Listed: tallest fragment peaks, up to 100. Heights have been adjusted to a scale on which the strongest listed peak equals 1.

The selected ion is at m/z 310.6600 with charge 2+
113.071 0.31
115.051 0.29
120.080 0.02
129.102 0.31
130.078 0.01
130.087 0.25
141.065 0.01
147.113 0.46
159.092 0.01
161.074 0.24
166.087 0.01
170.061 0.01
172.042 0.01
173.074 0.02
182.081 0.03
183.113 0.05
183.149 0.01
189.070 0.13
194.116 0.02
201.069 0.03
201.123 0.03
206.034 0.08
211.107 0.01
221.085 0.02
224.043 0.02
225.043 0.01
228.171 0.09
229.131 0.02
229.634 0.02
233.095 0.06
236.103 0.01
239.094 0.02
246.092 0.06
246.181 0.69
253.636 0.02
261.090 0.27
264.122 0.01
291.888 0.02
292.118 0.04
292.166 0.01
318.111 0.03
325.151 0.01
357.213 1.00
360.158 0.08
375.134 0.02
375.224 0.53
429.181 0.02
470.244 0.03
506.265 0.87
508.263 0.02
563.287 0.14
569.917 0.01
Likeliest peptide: GGMEVK
Assignment confidence: probable, 90%
Modifications: none
Elemental formula: C25H45N7O9S
Error: +8.9 ppm
Backbone bonds with an ion: 5 of 5
Protein match: Diphthine methyltransferase (DPH7, Q9BTV6)
Protein positions: 52-57
Observed mass: 619.305 Da
Marked peaks: b2 (115.051), y1-18 (129.102), y1-17 (130.087), y1 (147.113), int. GM-28 (161.074), int. GM (189.070), y2-18 (228.171), int. ME-28 (233.095), b3 (246.092), y2 (246.181), y4(2+) (253.636), int. ME (261.090), int. GME (318.111), y3-18 (357.213), int. MEV (360.158), b4 (375.134), y3 (375.224), y4 (506.265), y5 (563.287)

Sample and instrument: The origin of the sample is Homo sapiens. Proteins were cut into peptides with trypsin. The fragmentation method was HCD.